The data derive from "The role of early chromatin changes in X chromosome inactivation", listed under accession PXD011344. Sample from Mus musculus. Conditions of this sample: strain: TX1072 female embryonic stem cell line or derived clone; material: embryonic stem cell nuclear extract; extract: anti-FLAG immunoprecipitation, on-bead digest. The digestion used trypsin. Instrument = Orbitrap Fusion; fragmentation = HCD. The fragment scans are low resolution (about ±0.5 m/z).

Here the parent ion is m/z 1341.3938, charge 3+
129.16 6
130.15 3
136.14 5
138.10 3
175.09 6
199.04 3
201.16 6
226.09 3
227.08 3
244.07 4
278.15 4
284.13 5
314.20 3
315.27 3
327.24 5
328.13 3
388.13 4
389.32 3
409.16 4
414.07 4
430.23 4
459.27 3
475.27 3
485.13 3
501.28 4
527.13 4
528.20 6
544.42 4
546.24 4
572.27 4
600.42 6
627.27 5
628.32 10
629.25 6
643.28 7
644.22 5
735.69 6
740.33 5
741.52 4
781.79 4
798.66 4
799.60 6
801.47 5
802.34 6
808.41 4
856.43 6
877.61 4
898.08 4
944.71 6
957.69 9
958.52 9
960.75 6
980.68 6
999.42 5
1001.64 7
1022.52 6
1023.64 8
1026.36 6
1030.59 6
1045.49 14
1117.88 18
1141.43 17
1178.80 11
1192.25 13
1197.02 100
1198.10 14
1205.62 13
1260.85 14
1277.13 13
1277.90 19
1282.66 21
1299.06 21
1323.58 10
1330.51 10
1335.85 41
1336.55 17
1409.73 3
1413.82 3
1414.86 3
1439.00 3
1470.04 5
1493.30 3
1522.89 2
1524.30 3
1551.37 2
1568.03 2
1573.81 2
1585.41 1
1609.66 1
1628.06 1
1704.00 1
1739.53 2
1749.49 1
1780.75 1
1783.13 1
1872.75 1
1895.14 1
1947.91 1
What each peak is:
- 409.16: y3
- 1470.04: y12
- 735.69: y12^2
- 1117.88: y19^2
- 1282.66: y22^2
- 1299.06: y36^3
- 244.07: b2
- 388.13: b4
- 459.27: b5
- 546.24: b6
- 1277.13: b25^2
- 1524.30: b29^2
- 1205.62: b34^3
- 129.16: y1-H2O
- 957.69: y8-H2O
- 1323.58: y11-H2O
- 226.09: b2-H2O
- 227.08: b2-NH3
- 284.13: b3-NH3
- 528.20: b6-H2O
- 136.14: Y immonium
Shortlist: {"KDGSASGTTLLEALDCILPPTRPTDKPLRLPLQDVYK": "90%"}
Modified residues: none | Intensity explained: 24% | Cleavages seen: 10 of 36 | Measured neutral mass: 4021.160 Da